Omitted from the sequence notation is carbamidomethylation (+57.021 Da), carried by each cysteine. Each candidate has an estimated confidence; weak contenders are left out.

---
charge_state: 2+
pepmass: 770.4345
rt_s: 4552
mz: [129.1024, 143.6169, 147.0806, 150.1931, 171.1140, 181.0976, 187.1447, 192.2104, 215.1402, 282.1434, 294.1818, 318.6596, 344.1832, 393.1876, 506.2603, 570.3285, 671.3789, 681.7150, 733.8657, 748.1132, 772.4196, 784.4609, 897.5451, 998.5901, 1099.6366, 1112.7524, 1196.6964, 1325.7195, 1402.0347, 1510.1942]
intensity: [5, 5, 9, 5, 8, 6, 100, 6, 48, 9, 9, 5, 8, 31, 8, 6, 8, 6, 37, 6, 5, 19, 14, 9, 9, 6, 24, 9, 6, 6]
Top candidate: TLEPTTILTYLFK
Confidence: high, 99%
Modifications: none
Elemental formula: C74H118N14O21
Theoretical neutral mass: 1538.8596 Da
Mass error: -3.3 ppm
Explained intensity: 62%
Bond coverage: 9 of 12
Protein: arginine--tRNA ligase (FUG_LOCUS323953, A0A4E9DTH3)
Protein positions: 1108-1120
Order not fixed by the main ion series: T1-L2, Y10-L11, F12-K13
Peak assignments:
mz,ion
129.1024,y(1)-H2O
187.1447,a(2)
215.1402,b(2)
294.1818,y(2)
344.1832,b(3)
570.3285,y(4)
671.3789,y(5)
784.4609,y(6)
897.5451,y(7)
998.5901,y(8)
1099.6366,y(9)
1196.6964,y(10)
1325.7195,y(11)

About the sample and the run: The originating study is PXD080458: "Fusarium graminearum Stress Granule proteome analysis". Derived from Fusarium graminearum. Experimental condition: extract: stress granule-enriched fraction. Digestion: trypsin. Instrument: Q Exactive.